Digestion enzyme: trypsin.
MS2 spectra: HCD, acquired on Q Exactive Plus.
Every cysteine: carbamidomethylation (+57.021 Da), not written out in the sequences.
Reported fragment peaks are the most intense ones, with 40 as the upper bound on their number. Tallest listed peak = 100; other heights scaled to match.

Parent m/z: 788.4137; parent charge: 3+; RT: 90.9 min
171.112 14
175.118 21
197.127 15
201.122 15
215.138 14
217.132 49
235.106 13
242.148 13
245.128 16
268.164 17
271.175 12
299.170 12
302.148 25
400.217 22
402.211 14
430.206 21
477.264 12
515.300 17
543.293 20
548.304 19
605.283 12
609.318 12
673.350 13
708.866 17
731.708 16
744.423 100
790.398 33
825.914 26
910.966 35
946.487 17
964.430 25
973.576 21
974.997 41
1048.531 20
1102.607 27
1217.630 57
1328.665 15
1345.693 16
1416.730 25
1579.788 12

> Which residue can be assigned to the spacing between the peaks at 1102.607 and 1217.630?
Spacing 115.023 -> asparagine (N) with deamidation, residue mass 115.027.

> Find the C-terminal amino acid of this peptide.
K (lysine).

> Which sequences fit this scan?
1. IGPFGAGLAYAQN[Deamidated]ETKPVAGSSVK: 0.99

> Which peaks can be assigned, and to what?
| m/z | ion |
|---|---|
| 171.112 | b2 |
| 197.127 | internal-PV |
| 217.132 | internal-PF-CO |
| 235.106 | internal-AY |
| 242.148 | internal-AGL |
| 245.128 | internal-PF |
| 268.164 | b3 |
| 299.170 | internal-GAGL |
| 302.148 | internal-GPF |
| 430.206 | internal-PFGAG |
| 477.264 | y5 |
| 543.293 | b6 |
| 548.304 | y6 |
| 609.318 | y12(2+) |
| 673.350 | y13(2+) |
| 708.866 | y14(2+) |
| 731.708 | y22(3+) |
| 744.423 | y8 |
| 790.398 | y15(2+) |
| 825.914 | y16(2+) |
| 910.966 | y18(2+) |
| 946.487 | y19(2+) |
| 974.997 | y20(2+) |
| 1048.531 | y21(2+) |
| 1102.607 | y11 |
| 1217.630 | y12 |
| 1328.665 | y13-NH3 |
| 1345.693 | y13 |
| 1416.730 | y14 |
| 1579.788 | y15 |